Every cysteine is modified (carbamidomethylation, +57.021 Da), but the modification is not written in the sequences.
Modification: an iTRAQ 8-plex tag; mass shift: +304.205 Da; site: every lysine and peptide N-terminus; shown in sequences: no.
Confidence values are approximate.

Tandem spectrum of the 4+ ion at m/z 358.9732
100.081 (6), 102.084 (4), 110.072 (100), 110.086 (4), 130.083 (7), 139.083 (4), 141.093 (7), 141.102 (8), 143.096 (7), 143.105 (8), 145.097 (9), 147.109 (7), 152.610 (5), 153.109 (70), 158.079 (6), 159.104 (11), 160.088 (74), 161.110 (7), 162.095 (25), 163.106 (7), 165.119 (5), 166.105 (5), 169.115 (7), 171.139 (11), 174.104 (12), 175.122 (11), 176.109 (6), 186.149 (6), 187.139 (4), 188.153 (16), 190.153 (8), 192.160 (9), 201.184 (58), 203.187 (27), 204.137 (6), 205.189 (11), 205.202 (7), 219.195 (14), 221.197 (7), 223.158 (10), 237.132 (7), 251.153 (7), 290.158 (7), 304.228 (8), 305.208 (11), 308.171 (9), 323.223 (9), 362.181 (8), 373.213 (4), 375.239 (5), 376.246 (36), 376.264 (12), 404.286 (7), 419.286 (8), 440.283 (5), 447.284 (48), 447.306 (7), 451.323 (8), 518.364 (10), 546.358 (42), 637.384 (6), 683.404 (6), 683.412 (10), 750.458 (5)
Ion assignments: 451.323 [y1 +K], 637.384 [y3 +EG], 750.458 [y4 +L], 376.246 [b1 +A], 447.284 [b2 +A], 546.358 [b3 +V], 683.412 [b4 +H], 419.286 [a2], 518.364 [a3], 308.171 [int. AVH], 110.072 [Imm-H]
Interpretation: AAVHLEGK, firm
PTMs: only the fixed ones
Elemental formula: C50[13C]14H109N17[15N]2O17
Calculated mass: 1431.8659 Da
Share of listed intensity explained: 31%
Bonds covered: 6 of 7
Order not fixed by the main ion series: E6-G7

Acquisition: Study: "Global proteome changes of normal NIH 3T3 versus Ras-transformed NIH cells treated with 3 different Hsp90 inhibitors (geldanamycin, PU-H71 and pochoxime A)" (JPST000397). Derived from Mus musculus. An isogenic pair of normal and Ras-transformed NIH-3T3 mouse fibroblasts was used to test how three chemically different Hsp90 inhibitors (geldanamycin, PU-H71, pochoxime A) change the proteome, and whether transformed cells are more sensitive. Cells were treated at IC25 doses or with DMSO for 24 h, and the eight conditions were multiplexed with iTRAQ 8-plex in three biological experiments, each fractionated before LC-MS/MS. Sample details: material: cultured fibroblast cells; time: 24 h treatment; medium: DMEM with 10% fetal bovine serum; mixed in run: normal NIH-3T3 and Ras-transformed NIH-3T3 cells treated with vehicle (DMSO), geldanamycin, PU-H71 or pochoxime A. Digestion protease: trypsin. For these measurements the instrument was TripleTOF 5600.